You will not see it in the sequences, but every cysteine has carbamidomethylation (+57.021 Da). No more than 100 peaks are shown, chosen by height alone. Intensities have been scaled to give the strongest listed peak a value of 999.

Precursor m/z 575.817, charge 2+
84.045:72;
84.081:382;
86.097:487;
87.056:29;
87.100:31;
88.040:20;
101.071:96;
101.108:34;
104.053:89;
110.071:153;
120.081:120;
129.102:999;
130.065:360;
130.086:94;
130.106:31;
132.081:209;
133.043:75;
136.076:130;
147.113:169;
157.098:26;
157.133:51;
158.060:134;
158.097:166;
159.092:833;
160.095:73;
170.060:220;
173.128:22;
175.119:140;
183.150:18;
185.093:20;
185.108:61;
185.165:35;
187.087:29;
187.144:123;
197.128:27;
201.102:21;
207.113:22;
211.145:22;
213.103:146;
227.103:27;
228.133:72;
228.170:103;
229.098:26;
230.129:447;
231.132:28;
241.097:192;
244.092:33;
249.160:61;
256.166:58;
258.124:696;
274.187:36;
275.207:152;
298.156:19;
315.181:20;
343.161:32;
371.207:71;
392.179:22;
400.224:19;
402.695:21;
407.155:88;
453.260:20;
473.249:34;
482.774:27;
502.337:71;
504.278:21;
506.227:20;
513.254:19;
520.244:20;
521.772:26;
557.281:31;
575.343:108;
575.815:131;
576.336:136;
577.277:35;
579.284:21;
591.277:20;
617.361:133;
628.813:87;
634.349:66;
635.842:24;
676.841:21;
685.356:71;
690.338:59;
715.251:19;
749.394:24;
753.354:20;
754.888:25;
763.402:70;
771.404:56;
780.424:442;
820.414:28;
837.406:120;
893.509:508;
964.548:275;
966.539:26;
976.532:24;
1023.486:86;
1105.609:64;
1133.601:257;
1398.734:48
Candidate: WAIYDQVKK, probability 0.99
Molecular formula: C55H83N13O14
Calculated mass: 1149.6182 Da
Backbone bonds with an ion: 7 of 8
Precursor neutral mass: 1149.619 Da
Residues the ladder does not order: Q6-V7
Ion assignments: 147.113 y1; 275.207 y2; 502.337 y4; 617.361 y5; 780.424 y6; 893.509 y7; 964.548 y8; 482.774 y8^2+; 258.124 b2; 371.207 b3; 129.102 y1-18; 130.086 y1-17; 763.402 y6-17; 230.129 a2; 575.815 precursor^2+; 228.133 internal QV; 228.170 internal VK; 244.092 internal DQ; 343.161 internal DQV; 392.179 internal IYD; 407.155 internal YDQ; 506.227 internal YDQV; 520.244 internal IYDQ; 84.045 imm Q-17; 84.081 imm K-17; 86.097 imm L/I; 88.040 imm D; 101.071 imm Q; 101.108 imm K; 136.076 imm Y; 159.092 imm W; 87.100 imm L/I iso1; 130.106 y1-18 iso1; 160.095 imm W iso1; 231.132 a2 iso1

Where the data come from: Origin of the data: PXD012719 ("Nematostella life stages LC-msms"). The sample comes from Nematostella vectensis. Digest: trypsin. Which instrument? Q Exactive. Multiply charged fragments may be listed at their singly charged m/z, since the data were charge-deconvoluted.